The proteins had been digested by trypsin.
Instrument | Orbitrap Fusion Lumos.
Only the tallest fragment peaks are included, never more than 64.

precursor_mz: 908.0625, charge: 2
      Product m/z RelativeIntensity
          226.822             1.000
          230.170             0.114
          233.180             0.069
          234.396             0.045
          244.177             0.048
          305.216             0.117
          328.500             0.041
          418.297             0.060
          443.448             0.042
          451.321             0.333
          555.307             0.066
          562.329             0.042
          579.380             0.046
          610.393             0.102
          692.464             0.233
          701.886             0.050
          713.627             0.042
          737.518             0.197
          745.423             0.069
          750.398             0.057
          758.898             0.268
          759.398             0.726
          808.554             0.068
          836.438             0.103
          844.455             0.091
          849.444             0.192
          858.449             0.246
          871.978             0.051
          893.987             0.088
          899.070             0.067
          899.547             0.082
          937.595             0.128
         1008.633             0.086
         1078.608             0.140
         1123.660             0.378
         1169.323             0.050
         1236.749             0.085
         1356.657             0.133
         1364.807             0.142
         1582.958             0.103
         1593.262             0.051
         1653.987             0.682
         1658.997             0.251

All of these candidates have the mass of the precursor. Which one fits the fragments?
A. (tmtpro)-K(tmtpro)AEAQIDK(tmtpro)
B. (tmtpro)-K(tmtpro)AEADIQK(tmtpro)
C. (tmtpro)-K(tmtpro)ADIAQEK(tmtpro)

Option B, (tmtpro)-K(tmtpro)AEADIQK(tmtpro). Matched fragment ions of the b and y series: 7 for A, 12 for B and 5 for C.

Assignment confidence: confident
Fragment annotation: 451.321 y(1), 579.380 y(2), 692.464 y(3), 1078.608 y(7), 737.518 b(1), 808.554 b(2), 937.595 b(3), 1008.633 b(4), 1123.660 b(5), 562.329 b(5)²⁺, 1236.749 b(6), 1364.807 b(7), 899.547 precursor-NH3²⁺, 305.216 intact tag